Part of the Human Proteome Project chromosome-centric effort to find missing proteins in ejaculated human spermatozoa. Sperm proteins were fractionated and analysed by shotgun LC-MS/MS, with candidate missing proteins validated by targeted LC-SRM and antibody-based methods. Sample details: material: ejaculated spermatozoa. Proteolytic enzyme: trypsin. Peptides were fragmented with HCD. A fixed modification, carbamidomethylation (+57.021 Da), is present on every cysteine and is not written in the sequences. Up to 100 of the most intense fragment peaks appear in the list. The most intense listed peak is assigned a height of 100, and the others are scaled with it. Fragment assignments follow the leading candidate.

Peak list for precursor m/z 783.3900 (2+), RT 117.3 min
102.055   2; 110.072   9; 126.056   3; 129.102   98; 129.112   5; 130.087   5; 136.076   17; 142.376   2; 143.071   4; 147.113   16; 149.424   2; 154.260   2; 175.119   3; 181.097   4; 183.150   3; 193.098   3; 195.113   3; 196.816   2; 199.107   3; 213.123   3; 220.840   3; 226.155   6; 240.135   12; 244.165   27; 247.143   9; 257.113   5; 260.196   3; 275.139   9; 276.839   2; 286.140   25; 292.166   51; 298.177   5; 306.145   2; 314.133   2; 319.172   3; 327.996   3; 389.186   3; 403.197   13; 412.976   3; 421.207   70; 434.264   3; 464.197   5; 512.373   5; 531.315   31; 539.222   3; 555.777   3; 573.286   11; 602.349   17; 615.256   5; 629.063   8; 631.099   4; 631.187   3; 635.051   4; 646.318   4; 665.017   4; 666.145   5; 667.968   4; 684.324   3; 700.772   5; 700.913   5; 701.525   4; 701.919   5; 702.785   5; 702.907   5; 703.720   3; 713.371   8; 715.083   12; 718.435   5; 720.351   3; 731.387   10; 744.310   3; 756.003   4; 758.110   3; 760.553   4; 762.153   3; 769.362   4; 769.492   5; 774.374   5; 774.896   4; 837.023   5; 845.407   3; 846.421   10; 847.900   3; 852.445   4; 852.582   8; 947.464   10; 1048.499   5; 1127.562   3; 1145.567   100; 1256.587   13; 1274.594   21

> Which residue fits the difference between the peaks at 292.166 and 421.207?
The interval measures 129.041 and matches glutamate (E), residue mass 129.043.

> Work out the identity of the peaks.
  147.113 y1
  260.196 y2
  434.264 y4
  531.315 y5
  602.349 y6
  731.387 y7
  846.421 y8
  947.464 y9
  1048.499 y10
  1145.567 y11
  573.286 y11 2+
  1274.594 y12
  292.166 b2
  421.207 b3
  720.351 b6
  129.102 y1-H2O
  130.087 y1-NH3
  713.371 y7-H2O
  1127.562 y11-H2O
  1256.587 y12-H2O
  275.139 b2-NH3
  403.197 b3-H2O
  774.374 p-H2O 2+
  181.097 int PT-H2O
  199.107 int PT
  615.256 int PTTDEA
  102.055 Imm-E
  136.076 Imm-Y

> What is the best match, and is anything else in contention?
* YKEPTTDEAPSSIK 99%

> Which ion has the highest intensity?
The ion at m/z 1145.567 is y11, corresponding to the last 11 residues (PTTDEAPSSIK), charge 1+.

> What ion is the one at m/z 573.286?
Ion y11 2+ is the peak at m/z 573.286: the last 11 residues (PTTDEAPSSIK), charge 2+.

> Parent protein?
Fibrous sheath-interacting protein 2 (FSIP2, Q5CZC0), residues 5870 to 5883.

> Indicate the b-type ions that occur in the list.
b2, b3 and b6.